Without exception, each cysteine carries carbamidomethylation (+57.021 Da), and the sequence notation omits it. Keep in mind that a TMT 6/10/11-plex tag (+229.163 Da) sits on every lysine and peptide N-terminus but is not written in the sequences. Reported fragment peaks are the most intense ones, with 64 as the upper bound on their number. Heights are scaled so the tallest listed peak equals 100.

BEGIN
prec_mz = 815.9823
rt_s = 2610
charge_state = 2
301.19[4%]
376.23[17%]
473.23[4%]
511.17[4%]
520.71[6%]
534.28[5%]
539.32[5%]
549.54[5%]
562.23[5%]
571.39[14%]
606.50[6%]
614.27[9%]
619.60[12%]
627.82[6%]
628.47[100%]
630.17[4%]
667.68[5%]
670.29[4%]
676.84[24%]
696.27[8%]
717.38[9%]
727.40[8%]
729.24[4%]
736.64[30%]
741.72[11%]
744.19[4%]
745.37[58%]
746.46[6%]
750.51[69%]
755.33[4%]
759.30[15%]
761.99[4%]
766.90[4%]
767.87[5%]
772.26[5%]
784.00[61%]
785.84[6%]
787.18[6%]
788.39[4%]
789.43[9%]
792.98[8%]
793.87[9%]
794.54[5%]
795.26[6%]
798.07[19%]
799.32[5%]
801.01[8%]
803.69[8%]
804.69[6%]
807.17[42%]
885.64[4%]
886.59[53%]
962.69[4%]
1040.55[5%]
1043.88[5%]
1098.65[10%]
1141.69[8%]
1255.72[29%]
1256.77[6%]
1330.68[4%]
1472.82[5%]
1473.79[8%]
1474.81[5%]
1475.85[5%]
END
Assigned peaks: 628.47: b8++ | 750.51: b10++ | 745.37: b3+ | 886.59: y8+ | 807.17: precursor-H2O++ | 1255.72: b8+ | 676.84: b9++ | 376.23: y3+ | 571.39: b7++ | 619.60: b8-H2O++ | 717.38: a3+ | 789.43: y7+ | 1141.69: b7+ | 727.40: b3-H2O+ | 746.46: b3+ isotope | 1256.77: b8+ isotope | 1040.55: b6+ | 301.19: b1+ | 473.23: y4-NH3+ | 1330.68: y10+
Plausible peptides:
1. ASKPPTTNPFL | 99%
Chemical formula: C70[13C]8H125N15[15N]2O20 | Monoisotopic mass: 1629.9496 Da | Share of listed intensity explained: 58% | Cleavages seen: 8 of 10 | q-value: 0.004 | Protein: Arf-GAP domain and FG repeat-containing protein 2 (AGFG2, O95081) | Cleavage: one end was not made by the enzyme

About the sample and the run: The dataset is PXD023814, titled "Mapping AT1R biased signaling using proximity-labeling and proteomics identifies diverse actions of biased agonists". The sample derives from Homo sapiens. The sample: material: cells (streptavidin-enriched proximity-labeled proteins); genotype: doxycycline-inducible AT1R-APEX overexpression; extract: biotin-streptavidin enrichment; method: TMT multiplexed labeling, Orbitrap. The proteins were cleaved with trypsin. MS2 fragmentation method: CID. Fragment tolerance: 0.5 m/z.